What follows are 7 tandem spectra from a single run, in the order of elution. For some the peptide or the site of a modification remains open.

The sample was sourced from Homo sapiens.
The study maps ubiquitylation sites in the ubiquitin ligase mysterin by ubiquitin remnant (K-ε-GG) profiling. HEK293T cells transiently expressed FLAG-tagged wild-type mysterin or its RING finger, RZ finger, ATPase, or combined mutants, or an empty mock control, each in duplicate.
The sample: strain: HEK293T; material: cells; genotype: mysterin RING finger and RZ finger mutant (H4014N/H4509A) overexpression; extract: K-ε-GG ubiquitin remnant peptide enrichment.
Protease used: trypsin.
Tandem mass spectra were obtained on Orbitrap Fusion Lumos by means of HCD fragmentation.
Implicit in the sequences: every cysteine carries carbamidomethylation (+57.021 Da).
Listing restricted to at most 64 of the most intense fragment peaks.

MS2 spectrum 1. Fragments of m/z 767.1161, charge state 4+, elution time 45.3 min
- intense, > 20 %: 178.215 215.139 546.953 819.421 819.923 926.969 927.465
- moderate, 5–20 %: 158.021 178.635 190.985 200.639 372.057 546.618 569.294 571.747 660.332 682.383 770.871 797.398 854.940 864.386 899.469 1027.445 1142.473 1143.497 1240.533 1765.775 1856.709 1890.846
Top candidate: KPEDVLDDDDAGSAPLKSSGQHQNDK(gg)GK
Confidence: low, 55%
Alternatives: KPEDVLDDDDAGSAPLK(gg)SSGQHQNDKGK (very low, 35%)
The site of the modification is ambiguous.
Organism: Homo sapiens
What each peak is (best match): {"y14 3+": 546.618, "y14 3+ 13C": 546.953, "b5": 569.294, "b10 2+": 571.747, "b6": 682.383, "b7": 797.398, "y14 2+": 819.421, "y14 2+ 13C": 819.923, "y15 2+": 854.940, "y17 2+": 926.969, "y17 2+ 13C": 927.465, "b10": 1142.473}

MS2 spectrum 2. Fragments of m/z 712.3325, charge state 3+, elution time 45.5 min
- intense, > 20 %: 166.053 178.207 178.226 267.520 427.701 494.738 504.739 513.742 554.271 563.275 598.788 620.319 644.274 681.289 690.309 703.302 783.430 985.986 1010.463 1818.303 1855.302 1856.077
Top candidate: HYRGPAGDATVASEK(gg)ESVM(ox)
Confidence: high, 90%
Precursor error: +0.3 ppm
Organism: Homo sapiens
What each peak is: {"y1": 166.053, "b8 2+": 427.701, "b10-H2O 2+": 504.739, "b10 2+": 513.742, "b11-H2O 2+": 554.271, "b11 2+": 563.275, "b12 2+": 598.788, "y12-NH3 2+": 690.309, "y8": 1010.463}

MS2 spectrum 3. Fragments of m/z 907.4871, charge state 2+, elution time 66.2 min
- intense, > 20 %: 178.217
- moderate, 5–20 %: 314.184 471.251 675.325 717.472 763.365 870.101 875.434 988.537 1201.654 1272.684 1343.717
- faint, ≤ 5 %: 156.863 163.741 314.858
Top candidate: DIK(gg)AANVLLSEQGDVK
Confidence: high, 90%
Precursor error: +0.8 ppm
What each peak is: {"b3": 471.251, "y6": 675.325, "y8": 875.434, "y9": 988.537, "y11": 1201.654, "y12": 1272.684, "y13": 1343.717}

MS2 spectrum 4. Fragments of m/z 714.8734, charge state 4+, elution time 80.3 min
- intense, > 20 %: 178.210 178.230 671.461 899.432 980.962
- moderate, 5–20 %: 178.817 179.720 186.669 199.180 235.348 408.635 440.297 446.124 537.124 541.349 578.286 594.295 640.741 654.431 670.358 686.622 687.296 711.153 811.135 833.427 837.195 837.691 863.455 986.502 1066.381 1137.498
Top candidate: RGILTLK(gg)YPIEHGIITNWDDMEK
Confidence: low, 60%
What each peak is: {"b4": 440.297, "b5": 541.349, "b6": 654.431, "y15 2+": 899.432, "y16 2+": 980.962}

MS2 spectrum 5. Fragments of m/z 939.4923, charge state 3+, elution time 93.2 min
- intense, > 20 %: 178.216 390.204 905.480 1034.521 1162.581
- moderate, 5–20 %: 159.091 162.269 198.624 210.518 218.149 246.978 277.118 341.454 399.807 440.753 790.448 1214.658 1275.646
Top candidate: EFLLIFHK(gg)AAAGELQEDSGLMALAK
Confidence: high, 90%
Precursor error: -1.0 ppm
Organism: Homo sapiens
What each peak is: {"y2": 218.149, "b2": 277.118, "b3": 390.204, "y8": 790.448, "y9": 905.480, "y10": 1034.521, "y11": 1162.581, "y12": 1275.646}

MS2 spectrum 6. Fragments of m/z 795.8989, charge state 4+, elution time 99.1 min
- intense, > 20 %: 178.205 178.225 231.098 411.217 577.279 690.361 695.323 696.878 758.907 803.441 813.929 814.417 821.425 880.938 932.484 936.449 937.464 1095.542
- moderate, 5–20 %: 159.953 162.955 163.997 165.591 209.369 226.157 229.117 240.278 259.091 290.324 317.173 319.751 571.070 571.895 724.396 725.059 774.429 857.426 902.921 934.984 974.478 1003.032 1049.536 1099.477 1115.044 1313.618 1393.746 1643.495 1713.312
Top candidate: TELGAK(gg)AFKDIDIEDLEELDPDFIMAK
Confidence: moderate, 75%
Alternatives: TELGAKAFK(gg)DIDIEDLEELDPDFIMAK (very low, 10%)
The site of the modification is ambiguous.
Organism: Homo sapiens
What each peak is (best match): {"b2": 231.098, "y7 2+": 411.217, "b13 2+": 758.907, "b14-H2O 2+": 814.417, "y7": 821.425, "b15 2+": 880.938, "b8": 932.484, "y8": 936.449, "y9": 1049.536}

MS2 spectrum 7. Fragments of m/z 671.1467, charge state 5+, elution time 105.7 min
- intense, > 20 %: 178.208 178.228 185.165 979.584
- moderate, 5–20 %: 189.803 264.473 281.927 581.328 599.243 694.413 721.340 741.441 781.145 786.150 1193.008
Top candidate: IVYYYHDADGHFHLIDGDKIATLISSFLK
Confidence: low, 60%
What each peak is: {"a2": 185.165, "y5": 581.328, "y6": 694.413, "y9": 979.584}